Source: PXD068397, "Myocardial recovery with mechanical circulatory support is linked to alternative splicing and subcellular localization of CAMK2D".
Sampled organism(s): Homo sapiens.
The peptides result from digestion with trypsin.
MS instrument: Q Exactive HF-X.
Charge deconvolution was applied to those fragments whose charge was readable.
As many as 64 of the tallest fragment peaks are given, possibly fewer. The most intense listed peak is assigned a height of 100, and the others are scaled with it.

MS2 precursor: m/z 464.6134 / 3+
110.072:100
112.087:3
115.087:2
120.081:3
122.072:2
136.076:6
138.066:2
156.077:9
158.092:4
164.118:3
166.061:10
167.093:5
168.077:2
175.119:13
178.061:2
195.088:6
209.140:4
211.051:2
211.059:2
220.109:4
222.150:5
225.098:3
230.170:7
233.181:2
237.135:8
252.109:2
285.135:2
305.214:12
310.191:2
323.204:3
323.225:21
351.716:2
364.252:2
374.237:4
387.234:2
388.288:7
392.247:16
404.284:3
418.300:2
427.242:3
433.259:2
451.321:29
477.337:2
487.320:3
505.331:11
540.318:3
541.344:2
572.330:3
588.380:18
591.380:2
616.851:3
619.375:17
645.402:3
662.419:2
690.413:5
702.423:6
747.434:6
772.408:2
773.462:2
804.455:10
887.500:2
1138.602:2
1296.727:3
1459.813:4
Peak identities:
451.32 y1 +K(+304.21)
588.38 y2 +H
645.40 y3 +G
323.20 y3^2
702.42 y4 +G
351.72 y4^2
773.46 y5 +A
387.23 y5^2
887.50 y6 +N
392.25 b1 +(+304.21)-S
505.33 b2 +I
619.38 b3 +N
690.41 b4 +A
747.43 b5 +G
804.46 b6 +G
487.32 b2-H2O
364.25 a1
477.34 a2
591.38 a3
662.42 a4
167.09 GH-CO internal
195.09 GH internal
252.11 GGH internal
110.07 immonium H
305.21 whole tag
First choice: (+304.21)-SINAGGHK(+304.21) (confidence 99%)
PTMs: a TMTpro tag on the N-terminus and a TMTpro tag on K8
Molecular formula: C48[13C]14H104N14[15N]4O17
Monoisotopic mass: 1390.8178 Da
Intensity explained: 62%
Bonds covered: 7 of 7
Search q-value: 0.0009
Source protein: Non-selective voltage-gated ion channel VDAC2 (VDAC2, P45880)
Position in protein: 278-285
Precursor neutral mass: 1390.818 Da